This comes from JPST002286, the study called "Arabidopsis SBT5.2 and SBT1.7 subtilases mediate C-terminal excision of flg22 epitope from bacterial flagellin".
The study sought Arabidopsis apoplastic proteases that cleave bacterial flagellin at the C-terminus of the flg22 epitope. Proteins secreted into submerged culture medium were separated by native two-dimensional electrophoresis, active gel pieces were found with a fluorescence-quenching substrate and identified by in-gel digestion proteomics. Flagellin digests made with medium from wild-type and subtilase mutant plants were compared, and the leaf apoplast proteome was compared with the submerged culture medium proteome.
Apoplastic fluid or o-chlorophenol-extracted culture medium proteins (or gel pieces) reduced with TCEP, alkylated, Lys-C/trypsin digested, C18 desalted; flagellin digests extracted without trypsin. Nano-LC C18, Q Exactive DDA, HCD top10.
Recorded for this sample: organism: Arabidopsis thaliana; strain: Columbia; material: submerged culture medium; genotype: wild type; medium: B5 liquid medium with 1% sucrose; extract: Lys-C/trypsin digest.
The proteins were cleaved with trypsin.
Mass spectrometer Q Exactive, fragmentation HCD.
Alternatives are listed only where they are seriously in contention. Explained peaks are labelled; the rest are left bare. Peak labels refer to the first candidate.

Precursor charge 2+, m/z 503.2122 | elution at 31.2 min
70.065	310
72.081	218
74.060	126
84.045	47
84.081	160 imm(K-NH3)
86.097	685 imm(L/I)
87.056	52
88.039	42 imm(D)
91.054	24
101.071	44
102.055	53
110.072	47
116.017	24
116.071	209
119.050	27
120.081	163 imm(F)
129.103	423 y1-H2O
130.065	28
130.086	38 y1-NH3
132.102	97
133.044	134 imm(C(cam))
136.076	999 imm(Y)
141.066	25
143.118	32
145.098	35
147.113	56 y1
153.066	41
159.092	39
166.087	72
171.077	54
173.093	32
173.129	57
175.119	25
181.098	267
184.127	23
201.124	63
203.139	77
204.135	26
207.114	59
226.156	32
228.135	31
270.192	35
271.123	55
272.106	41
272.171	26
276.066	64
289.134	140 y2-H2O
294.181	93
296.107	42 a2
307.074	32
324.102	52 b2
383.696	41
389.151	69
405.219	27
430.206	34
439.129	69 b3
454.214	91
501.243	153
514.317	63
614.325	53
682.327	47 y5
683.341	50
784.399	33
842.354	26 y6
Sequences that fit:
1) YC(cam)DFIC(cam)K (90%)
Modified residues: carbamidomethylation on C2 and carbamidomethylation on C6; Theoretical neutral mass: 1004.4096 Da; Error: +0.3 ppm; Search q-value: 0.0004; Observed mass: 1004.410 Da; Order taken from the database: F4-C6